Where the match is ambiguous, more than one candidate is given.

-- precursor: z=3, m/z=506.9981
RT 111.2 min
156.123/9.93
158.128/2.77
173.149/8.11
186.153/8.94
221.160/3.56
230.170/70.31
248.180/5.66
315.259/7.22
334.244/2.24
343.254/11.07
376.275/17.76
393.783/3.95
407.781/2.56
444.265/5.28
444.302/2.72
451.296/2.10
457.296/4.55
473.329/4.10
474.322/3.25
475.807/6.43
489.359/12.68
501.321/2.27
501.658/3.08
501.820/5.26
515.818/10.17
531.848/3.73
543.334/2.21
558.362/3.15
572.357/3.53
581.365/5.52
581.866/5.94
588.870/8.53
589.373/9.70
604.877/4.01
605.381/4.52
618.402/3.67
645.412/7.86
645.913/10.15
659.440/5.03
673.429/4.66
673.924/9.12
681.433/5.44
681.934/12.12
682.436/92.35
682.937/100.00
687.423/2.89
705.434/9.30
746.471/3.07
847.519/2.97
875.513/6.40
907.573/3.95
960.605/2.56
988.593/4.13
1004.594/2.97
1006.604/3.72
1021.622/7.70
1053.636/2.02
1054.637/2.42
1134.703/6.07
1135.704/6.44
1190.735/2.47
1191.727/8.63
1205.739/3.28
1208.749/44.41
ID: (tmt)-LNK(tmt)SELK(tmt)
Assignment confidence: very high, 99%
Other contenders: -
PTMs: a TMT 6/10/11-plex tag on the N-terminus, a TMT 6/10/11-plex tag on K3 and a TMT 6/10/11-plex tag on K7
Chemical formula: C60[13C]12H126N13[15N]3O18
Theoretical neutral mass: 1517.9750 Da
Error: -1.6 ppm
Matched intensity: 29%
Backbone bonds with an ion: 6 of 6
Protein: Protein S100-A4 (S100A4, P26447)
Position in protein: 29-35
Species: Homo sapiens
Observed mass: 1517.972 Da
Interpreted peaks: 230.170 = tag ion | 376.275 = y1 | 489.359 = y2 | 343.254 = b1 | 515.818 = b5²⁺ | 589.373 = y6²⁺ 13C | 705.434 = y4 | 588.870 = y6²⁺ | 315.259 = a1 | 457.296 = b2 | 531.848 = y5²⁺ | 618.402 = y3 | 572.357 = b6²⁺ | 501.658 = precursor-NH3³⁺ 13C | 687.423 = y4-H2O | 407.781 = b3²⁺ | 501.321 = precursor-NH3³⁺ | 451.296 = b4²⁺

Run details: The specimen is from Homo sapiens. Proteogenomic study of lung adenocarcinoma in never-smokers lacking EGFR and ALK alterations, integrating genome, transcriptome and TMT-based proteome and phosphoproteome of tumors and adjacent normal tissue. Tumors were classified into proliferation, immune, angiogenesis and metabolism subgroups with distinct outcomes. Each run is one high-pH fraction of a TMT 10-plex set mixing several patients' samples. Conditions of this sample: material: lung tissue; clinical group: never-smoker lung adenocarcinoma without EGFR or ALK alteration; extract: tryptic peptides, high-pH reversed-phase fraction, global proteome; fraction: 21. The digesting enzyme was trypsin. Which instrument and fragmentation? Q Exactive and HCD.